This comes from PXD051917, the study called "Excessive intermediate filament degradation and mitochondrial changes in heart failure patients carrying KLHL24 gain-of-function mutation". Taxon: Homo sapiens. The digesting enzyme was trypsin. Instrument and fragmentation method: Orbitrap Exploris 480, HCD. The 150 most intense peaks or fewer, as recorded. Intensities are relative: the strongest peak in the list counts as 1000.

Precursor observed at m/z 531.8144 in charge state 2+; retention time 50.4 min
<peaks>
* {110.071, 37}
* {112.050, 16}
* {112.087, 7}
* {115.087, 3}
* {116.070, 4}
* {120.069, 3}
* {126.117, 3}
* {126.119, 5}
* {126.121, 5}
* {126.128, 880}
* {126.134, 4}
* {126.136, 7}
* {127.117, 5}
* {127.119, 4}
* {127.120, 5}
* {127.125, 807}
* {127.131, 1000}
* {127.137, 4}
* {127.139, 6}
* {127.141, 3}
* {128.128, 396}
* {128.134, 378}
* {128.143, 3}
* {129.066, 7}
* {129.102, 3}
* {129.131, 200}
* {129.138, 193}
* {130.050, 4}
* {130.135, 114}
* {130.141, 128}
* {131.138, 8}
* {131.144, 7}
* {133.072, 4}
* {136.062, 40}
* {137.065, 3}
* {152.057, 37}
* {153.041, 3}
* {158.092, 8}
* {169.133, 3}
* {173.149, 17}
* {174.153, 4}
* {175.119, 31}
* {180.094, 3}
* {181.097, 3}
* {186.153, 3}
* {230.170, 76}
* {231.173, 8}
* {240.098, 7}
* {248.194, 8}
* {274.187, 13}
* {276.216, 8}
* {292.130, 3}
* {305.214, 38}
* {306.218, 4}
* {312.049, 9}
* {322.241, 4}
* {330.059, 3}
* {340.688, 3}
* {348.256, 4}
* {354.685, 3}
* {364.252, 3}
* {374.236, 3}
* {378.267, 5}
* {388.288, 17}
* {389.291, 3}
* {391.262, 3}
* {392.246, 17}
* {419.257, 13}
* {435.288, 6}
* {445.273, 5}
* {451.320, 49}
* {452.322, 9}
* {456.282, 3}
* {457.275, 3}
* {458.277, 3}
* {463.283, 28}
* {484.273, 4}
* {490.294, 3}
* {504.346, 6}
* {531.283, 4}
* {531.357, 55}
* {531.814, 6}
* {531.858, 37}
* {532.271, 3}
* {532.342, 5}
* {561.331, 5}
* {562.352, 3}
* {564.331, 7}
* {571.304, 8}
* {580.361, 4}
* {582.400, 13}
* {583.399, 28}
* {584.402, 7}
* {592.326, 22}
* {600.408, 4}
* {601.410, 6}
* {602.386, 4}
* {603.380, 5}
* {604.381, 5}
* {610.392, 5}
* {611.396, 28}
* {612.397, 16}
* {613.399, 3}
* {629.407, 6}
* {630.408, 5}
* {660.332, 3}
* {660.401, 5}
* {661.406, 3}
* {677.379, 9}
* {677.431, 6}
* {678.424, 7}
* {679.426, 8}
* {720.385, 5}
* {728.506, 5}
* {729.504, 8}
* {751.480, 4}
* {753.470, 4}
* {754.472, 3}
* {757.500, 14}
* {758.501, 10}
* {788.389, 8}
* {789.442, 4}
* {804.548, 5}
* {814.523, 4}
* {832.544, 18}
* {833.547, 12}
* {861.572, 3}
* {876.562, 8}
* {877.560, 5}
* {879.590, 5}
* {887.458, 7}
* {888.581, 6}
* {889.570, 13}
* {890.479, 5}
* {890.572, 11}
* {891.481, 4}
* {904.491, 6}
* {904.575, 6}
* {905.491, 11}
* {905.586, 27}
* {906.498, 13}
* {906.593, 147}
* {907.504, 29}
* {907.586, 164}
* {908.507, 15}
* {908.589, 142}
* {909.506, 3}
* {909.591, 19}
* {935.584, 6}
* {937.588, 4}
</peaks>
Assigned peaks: 112.087 (imm R-NH3), 126.117 (reporter ion), 126.119 (reporter ion), 126.121 (reporter ion), 126.128 (reporter ion), 126.134 (reporter ion), 126.136 (reporter ion), 127.119 (reporter ion), 127.120 (reporter ion), 127.125 (reporter ion), 127.131 (reporter ion), 127.137 (reporter ion), 127.139 (reporter ion), 128.128 (reporter ion), 128.134 (reporter ion), 128.143 (reporter ion), 129.131 (reporter ion), 129.138 (reporter ion), 130.135 (reporter ion), 130.141 (reporter ion), 131.138 (reporter ion), 131.144 (reporter ion), 158.092 (y1-NH3), 175.119 (y1), 274.187 (y2), 305.214 (intact tag), 306.218 (intact tag isotope), 490.294 (b2), 531.814 (precursor++), 561.331 (b3), 660.401 (b4), 661.406 (b4 isotope), 789.442 (b5)
Putative peptide: [+304.2071]-GQAVEVR [probable]
Mods: a TMTpro tag on the N-terminus
Molecular formula: C39[13C]7H80N12[15N]2O14
Precursor error: -1.1 ppm
Matched intensity: 73%
Protein match: Mediator of RNA polymerase II transcription subunit 12 (MED12, Q93074)
Residues: 432-438
Protein's organism: Homo sapiens
Neutral mass: 1061.614 Da
Stretches of unproven order: G1-Q2